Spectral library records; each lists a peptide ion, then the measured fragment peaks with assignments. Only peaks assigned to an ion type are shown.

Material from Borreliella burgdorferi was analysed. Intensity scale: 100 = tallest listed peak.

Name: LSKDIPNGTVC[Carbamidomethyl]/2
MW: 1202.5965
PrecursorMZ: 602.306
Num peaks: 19
86.097 47 immonium L/I
133.043 26 immonium C(cam)
173.129 8 a2
179.049 100 y1
201.124 12 b2
269.126 14 internal-PNG
278.118 37 y2
329.220 7 b3
357.215 7 internal-KDI
370.174 12 internal-PNGT
426.237 12 b4-H2O
444.248 41 b4
469.243 10 internal-PNGTV
529.337 11 a5
557.332 30 b5
629.273 6 y6-H2O
647.285 31 y6
908.489 16 b9-H2O
926.498 13 b9
Assignment confidence: 99%

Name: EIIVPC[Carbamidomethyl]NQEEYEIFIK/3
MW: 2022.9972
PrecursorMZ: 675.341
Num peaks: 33
120.081 63 immonium F
129.102 100 y1-H2O
130.086 17 y1-NH3
136.076 41 immonium Y
147.113 39 y1
185.165 22 internal-IV-CO
197.129 21 internal-VP
199.181 12 internal-II-CO
213.160 10 internal-IV
215.139 70 a2
225.124 10 b2-H2O
227.176 13 internal-II
233.165 10 internal-IF-CO
243.134 50 b2
258.091 27 internal-PC[Carbamidomethyl]
260.197 28 y2
261.161 12 internal-IF
293.114 12 internal-EY
338.209 22 b3-H2O
356.219 29 b3
372.134 14 internal-PC[Carbamidomethyl]N
406.199 10 internal-YEI
407.266 28 y3
455.287 10 b4
500.194 16 internal-PC[Carbamidomethyl]NQ
520.351 13 y4
629.235 16 internal-PC[Carbamidomethyl]NQE
776.859 9 y12-NH3++
785.369 17 y12++
812.460 15 y6
941.501 24 y7
1070.546 19 y8
1312.648 16 y10
Assignment confidence: 99%